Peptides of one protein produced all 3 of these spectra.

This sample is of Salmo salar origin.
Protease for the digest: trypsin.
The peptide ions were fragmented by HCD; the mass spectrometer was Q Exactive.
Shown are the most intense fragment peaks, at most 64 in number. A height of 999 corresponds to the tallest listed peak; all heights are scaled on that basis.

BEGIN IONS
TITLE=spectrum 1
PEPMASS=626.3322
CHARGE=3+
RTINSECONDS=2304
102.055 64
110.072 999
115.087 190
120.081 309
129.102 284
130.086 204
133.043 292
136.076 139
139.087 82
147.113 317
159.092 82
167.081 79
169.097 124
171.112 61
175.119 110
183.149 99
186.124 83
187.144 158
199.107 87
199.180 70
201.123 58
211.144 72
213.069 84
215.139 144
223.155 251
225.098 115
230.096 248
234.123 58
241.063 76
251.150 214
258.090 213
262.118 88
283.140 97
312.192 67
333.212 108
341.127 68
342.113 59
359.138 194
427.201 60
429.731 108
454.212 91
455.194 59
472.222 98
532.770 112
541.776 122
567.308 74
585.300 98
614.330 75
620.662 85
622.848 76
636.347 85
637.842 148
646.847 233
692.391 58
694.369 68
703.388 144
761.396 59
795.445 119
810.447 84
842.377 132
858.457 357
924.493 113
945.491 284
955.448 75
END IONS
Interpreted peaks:
102.055 → Imm-E
110.072 → Imm-H
129.102 → y1-H2O
130.086 → y1-NH3
133.043 → a1
147.113 → y1
171.112 → int GL
183.149 → int LP-CO
187.144 → int TL-CO
199.107 → int PT
211.144 → int LP
215.139 → int TL
223.155 → int LH-CO
225.098 → int HS
230.096 → a2
251.150 → int LH
258.090 → b2
312.192 → int PTL
333.212 → y3
341.127 → b3-H2O
359.138 → b3
429.731 → y8++
454.212 → b4-H2O
472.222 → b4
532.770 → y10-H2O++
541.776 → y10++
585.300 → b5
620.662 → prec-NH3+++
637.842 → y12-H2O++
646.847 → y12++
703.388 → y13++
761.396 → y7
795.445 → b7
810.447 → y15++
858.457 → y8
945.491 → y9
ID: C[+57.0215]PTLLPLHSPEGLESVK
Confidence: 99%

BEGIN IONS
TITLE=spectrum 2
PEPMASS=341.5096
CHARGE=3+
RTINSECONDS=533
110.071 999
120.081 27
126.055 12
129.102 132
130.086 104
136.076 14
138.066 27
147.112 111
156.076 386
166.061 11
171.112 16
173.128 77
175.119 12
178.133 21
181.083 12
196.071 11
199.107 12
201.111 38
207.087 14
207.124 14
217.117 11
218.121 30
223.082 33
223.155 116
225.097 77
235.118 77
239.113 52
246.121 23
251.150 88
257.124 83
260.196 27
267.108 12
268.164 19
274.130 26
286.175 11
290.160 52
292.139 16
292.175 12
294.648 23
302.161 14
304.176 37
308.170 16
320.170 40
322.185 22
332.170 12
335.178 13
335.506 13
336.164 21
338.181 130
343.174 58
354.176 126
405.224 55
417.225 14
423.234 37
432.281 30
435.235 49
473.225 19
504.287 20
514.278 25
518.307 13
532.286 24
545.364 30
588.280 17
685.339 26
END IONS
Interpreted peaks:
110.071 → Imm-H
138.066 → y1-H2O
156.076 → y1
171.112 → int PT-CO
199.107 → int PT
207.087 → b2-H2O
207.124 → int PH-CO
218.121 → b4++
225.097 → b2
235.118 → int PH
239.113 → y2-H2O
246.121 → y4++
257.124 → y2
294.648 → y5++
320.170 → b3-H2O
332.170 → int PPH
335.178 → b6++
335.506 → prec-H2O+++
336.164 → y3-H2O
338.181 → b3
343.174 → y6++
354.176 → y3
417.225 → b4-H2O
435.235 → b4
473.225 → y4-H2O
514.278 → b5-H2O
532.286 → b5
685.339 → y6
ID: HSLPPHPTH
Confidence: 99%

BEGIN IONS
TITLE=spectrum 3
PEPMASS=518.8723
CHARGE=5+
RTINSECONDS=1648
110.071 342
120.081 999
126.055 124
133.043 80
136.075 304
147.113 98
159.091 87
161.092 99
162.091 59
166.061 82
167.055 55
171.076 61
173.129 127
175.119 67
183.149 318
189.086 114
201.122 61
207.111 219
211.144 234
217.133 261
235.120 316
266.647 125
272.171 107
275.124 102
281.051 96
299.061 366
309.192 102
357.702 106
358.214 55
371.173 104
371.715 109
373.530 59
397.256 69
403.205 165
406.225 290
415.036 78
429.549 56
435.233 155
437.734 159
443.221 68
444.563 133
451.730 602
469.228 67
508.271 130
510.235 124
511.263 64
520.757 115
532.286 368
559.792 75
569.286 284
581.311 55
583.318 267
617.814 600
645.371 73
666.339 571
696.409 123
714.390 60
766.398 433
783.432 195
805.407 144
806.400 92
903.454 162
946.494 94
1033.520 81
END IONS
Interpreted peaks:
110.071 → Imm-H
120.081 → Imm-F
133.043 → Imm-C(cam)
136.075 → Imm-Y
173.129 → int SI-CO
175.119 → y1
183.149 → a2
201.122 → int SI
211.144 → b2
235.120 → int HP
266.647 → y4++
272.171 → y2
275.124 → int HH
371.173 → int PLC[+57.0215]
371.715 → b7++
435.233 → y3
444.563 → y11+++
469.228 → int PPHH
508.271 → b9++
520.757 → y8++
532.286 → y4
569.286 → y9++
617.814 → y10++
645.371 → b6
666.339 → y11++
766.398 → y6
903.454 → y7
ID: IPPSIHPLC[+57.0215]PFPPPHHPHPYPR
Confidence: 99%

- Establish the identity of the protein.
  Alpha-2-HS-glycoprotein 1 (ahsg1, A0A1S3KKE9).

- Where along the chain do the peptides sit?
  CPTLLPLHSPEGLESVK (152-168), IPPSIHPLCPFPPPHHPHPYPR (346-367), HSLPPHPTH (377-385).

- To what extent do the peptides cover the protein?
  In residues: 48 of 397, or 12%.